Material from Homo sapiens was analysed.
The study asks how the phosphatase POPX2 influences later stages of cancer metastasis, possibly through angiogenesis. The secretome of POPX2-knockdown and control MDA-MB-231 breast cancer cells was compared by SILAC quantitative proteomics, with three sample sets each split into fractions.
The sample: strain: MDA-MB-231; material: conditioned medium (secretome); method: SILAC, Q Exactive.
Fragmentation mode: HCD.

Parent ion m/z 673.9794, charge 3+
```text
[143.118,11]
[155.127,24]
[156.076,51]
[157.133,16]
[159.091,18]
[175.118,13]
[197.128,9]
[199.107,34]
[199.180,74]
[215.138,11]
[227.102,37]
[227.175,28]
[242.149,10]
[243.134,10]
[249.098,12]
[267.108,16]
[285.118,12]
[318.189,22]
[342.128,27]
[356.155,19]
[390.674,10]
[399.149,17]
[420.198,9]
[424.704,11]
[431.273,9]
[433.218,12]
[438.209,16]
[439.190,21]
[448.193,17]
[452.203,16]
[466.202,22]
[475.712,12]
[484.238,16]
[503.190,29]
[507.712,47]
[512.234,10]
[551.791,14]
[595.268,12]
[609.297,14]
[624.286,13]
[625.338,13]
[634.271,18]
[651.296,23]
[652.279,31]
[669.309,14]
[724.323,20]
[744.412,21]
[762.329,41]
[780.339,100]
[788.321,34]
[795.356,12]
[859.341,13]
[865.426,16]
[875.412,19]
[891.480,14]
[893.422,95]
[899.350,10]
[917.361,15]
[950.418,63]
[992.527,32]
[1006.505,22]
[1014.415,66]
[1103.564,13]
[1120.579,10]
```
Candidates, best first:
1. EAQHWQLLPEDGIM[Oxidation]AEH (99%)
Mods: oxidation on M14 | Calculated mass: 2018.9156 Da | Precursor error: +0.4 ppm | Source protein: Semaphorin-7A (SEMA7A, O75326) | Location: 623-639 | Species: Homo sapiens | Observed mass: 2018.916 Da | Residues whose order the peaks leave open: E1-H4, D11-I13
Annotation: {"y1": 156.076, "imm. W": 159.091, "int. PE-CO": 199.107, "int. LL-CO": 199.180, "int. PE": 227.102, "int. LL": 227.175, "int. QL": 242.149, "y2-H2O": 267.108, "y2": 285.118, "int. PED": 342.128, "y3": 356.155, "b6^2+": 390.674, "int. PEDG": 399.149, "b7-H2O^2+": 438.209, "y4-CH4SO": 439.190, "b4-H2O": 448.193, "int. QHW": 452.203, "b4": 466.202, "y9-CH4SO^2+": 475.712, "y4": 503.190, "y9^2+": 507.712, "int. PEDGI": 512.234, "y6-CH4SO": 609.297, "a5": 624.286, "b5-H2O": 634.271, "b5": 652.279, "y7-CH4SO": 724.323, "b6-H2O": 762.329, "b6": 780.339, "y7": 788.321, "a7": 865.426, "b7-H2O": 875.412, "b7": 893.422, "y8-H2O": 899.350, "y8": 917.361, "y9-CH4SO": 950.418, "b8": 1006.505, "y9": 1014.415, "b9": 1103.564}